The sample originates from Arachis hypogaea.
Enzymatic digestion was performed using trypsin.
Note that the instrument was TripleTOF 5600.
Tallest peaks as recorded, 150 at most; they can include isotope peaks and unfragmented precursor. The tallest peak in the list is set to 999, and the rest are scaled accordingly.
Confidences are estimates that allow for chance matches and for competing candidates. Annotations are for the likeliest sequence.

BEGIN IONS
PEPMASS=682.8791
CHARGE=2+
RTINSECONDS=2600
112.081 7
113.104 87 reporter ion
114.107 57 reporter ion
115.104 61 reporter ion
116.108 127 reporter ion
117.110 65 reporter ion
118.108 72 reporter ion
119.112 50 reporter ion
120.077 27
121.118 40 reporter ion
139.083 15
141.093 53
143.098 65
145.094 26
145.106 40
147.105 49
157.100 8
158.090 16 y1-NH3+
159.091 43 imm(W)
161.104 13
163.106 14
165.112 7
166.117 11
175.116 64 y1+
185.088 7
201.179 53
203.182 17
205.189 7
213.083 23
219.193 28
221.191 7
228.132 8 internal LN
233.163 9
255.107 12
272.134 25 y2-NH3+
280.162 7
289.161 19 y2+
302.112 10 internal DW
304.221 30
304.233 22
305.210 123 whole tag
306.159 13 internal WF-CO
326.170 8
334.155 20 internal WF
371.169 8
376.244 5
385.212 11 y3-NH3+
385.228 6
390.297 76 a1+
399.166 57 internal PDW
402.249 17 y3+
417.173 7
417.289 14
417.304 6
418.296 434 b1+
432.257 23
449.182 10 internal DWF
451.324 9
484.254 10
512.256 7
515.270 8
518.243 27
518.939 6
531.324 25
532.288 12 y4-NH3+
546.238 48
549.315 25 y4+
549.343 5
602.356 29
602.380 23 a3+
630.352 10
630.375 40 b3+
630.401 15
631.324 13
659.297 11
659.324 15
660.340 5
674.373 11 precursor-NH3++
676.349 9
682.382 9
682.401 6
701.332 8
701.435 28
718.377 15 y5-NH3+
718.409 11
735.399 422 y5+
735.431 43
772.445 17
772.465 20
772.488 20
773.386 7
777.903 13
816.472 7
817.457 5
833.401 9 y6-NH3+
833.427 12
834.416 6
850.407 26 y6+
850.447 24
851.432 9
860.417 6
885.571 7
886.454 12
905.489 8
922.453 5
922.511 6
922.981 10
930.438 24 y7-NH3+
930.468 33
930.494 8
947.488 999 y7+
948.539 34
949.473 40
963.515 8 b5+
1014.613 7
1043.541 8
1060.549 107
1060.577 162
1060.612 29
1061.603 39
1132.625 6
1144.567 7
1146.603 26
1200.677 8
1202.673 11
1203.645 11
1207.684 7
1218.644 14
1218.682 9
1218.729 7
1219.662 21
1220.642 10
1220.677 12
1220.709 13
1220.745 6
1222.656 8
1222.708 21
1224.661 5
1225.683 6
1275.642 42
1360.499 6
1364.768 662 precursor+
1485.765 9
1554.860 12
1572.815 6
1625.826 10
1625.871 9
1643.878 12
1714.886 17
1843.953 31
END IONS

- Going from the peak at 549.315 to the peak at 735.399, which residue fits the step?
  For a gap of 186.084, the match is tryptophan (W), with residue mass 186.079.

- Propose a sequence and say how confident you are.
  (itraq8)-IPDWFLNR - high, 99%

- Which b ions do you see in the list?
  b1, b3 and b5.

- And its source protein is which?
  40S ribosomal protein S18 (Ahy_A09g041659, A0A445BDE3), residues 89 to 96 (not unique: other genes encoding it, 1).